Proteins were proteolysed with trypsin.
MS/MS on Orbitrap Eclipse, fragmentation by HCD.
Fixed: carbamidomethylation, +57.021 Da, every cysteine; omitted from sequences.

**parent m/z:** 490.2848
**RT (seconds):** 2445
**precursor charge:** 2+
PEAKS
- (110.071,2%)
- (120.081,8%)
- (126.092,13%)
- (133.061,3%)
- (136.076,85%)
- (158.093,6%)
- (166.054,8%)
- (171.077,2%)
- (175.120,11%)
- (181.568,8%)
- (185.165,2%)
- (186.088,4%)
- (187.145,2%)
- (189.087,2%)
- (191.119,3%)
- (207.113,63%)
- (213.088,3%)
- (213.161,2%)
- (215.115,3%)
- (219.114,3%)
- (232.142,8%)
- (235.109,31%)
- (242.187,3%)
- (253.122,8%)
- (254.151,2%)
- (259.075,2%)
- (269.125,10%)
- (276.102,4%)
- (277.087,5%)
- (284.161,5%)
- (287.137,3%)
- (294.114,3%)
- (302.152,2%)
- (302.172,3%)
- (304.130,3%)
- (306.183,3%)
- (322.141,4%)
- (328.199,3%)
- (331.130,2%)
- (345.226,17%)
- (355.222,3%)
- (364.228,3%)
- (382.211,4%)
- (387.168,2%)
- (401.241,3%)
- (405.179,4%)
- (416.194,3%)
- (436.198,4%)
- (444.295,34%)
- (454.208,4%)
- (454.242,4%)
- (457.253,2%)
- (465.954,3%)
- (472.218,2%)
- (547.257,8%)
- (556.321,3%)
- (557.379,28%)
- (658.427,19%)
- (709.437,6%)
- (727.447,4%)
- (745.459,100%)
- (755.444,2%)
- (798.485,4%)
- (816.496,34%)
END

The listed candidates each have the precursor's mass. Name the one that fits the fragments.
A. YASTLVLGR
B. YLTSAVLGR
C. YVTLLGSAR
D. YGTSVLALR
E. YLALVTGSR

Answer: A

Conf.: 0.99
Peak labels: 136.076 = imm. Y; 158.093 = y1-NH3; 171.077 = ST-H2O internal; 175.120 = y1; 185.165 = LV-CO internal; 189.087 = ST internal; 207.113 = a2; 213.161 = LV internal; 215.115 = y2-NH3; 232.142 = y2; 235.109 = b2; 284.161 = STL-H2O internal; 302.172 = STL internal; 304.130 = b3-H2O; 322.141 = b3; 328.199 = y3-NH3; 345.226 = y3; 364.228 = y7-H2O^2; 401.241 = STLV internal; 405.179 = b4-H2O; 444.295 = y4; 557.379 = y5; 658.427 = y6; 727.447 = y7-H2O; 745.459 = y7; 798.485 = y8-H2O; 816.496 = y8